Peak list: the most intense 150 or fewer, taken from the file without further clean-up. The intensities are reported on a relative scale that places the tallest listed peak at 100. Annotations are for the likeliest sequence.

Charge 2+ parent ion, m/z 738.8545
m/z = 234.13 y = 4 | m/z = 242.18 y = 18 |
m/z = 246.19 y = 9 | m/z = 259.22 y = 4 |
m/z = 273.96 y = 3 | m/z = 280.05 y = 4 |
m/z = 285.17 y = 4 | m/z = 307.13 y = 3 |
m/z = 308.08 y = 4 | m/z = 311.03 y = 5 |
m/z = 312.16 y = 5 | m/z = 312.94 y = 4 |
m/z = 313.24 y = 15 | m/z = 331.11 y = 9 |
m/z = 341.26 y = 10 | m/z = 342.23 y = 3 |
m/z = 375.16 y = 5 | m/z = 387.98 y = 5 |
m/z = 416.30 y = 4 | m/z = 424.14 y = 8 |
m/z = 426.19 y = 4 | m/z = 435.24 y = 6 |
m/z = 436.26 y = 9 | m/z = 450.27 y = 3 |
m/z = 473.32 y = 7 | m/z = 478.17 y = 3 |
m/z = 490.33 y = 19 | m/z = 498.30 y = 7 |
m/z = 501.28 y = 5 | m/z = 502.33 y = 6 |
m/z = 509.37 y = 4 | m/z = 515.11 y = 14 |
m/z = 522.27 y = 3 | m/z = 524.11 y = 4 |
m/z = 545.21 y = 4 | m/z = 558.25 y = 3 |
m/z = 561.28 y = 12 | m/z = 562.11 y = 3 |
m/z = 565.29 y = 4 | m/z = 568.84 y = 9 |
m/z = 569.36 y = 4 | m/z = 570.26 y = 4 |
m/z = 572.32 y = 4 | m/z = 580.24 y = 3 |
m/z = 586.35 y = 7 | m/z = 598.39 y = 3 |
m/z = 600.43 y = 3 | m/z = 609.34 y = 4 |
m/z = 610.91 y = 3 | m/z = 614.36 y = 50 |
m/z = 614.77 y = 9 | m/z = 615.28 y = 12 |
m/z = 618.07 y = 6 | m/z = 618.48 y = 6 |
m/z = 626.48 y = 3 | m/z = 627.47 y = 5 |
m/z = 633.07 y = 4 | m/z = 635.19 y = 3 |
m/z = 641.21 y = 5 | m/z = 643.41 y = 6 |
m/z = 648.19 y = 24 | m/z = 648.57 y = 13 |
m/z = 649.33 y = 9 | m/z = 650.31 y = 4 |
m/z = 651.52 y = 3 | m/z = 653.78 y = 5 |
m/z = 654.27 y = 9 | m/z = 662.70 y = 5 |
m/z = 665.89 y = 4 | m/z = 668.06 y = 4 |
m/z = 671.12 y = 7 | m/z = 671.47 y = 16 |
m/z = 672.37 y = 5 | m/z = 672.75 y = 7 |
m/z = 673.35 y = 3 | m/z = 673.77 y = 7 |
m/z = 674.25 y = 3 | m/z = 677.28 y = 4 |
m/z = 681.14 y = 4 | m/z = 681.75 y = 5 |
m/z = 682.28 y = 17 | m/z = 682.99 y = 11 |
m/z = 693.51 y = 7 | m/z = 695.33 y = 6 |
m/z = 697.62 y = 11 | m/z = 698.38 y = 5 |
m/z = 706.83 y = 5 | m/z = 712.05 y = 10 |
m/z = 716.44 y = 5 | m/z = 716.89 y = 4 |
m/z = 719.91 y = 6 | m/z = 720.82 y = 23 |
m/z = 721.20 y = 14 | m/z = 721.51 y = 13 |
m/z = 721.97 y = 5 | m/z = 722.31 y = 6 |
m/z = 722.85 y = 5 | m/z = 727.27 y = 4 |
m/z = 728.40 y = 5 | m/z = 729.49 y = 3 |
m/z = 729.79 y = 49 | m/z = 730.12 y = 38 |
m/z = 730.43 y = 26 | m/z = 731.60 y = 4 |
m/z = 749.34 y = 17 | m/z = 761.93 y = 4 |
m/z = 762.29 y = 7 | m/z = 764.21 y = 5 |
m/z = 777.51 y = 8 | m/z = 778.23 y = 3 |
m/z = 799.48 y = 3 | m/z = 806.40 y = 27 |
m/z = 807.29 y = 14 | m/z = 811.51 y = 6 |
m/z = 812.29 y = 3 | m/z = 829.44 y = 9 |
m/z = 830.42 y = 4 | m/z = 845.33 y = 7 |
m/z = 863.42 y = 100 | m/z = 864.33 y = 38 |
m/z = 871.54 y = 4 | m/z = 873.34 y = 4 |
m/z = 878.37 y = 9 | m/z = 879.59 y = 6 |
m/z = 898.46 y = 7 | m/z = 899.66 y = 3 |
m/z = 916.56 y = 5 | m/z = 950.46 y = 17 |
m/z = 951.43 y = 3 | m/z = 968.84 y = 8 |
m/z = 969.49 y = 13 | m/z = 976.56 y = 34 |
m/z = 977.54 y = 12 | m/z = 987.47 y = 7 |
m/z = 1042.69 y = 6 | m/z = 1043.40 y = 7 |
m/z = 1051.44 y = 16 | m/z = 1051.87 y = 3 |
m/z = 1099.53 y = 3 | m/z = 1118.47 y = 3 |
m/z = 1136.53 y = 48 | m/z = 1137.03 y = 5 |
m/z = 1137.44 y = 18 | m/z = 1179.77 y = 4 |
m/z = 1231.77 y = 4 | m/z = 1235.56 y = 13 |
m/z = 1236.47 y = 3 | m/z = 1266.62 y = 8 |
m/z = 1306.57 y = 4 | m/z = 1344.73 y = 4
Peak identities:
ion	m/z
y2	246.19
y4	490.33
y5	561.28
y6	648.19
y7	749.34
y8	806.40
y9	863.42
y10	976.56
y11	1136.53
y11(2+)	568.84
y12	1235.56
y13	1306.57
b3	242.18
b4	341.26
b5	501.28
b6	614.36
b7	671.47
b8	728.40
b9	829.44
b10	916.56
b11	987.47
b9-H2O	811.51
b10-H2O	898.46
b11-H2O	969.49
a4	313.24
a6	586.35
precursor-H2O(2+)	729.79
y5 M+1	562.11
b7 M+1	672.37
b8 M+1	729.49
y8 M+1	807.29
b9 M+1	830.42
y9 M+1	864.33
y10 M+1	977.54
y12 M+1	1236.47
ID: AVAVC(+57.02)IGGTSADEAR
Estimated confidence: 99%
Close rivals: none found
Mods: carbamidomethylation on C5
Calculated monoisotopic mass: 1475.7038 Da
Precursor error: -6.4 ppm
Taxon: Prymnesium parvum
Measured neutral mass: 1475.694 Da

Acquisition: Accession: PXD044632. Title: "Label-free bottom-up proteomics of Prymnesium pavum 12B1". The material is from Prymnesium parvum. The digestion used trypsin. Tandem mass spectra were obtained on Orbitrap Fusion by means of CID fragmentation. Fragment tolerance: 0.5 m/z.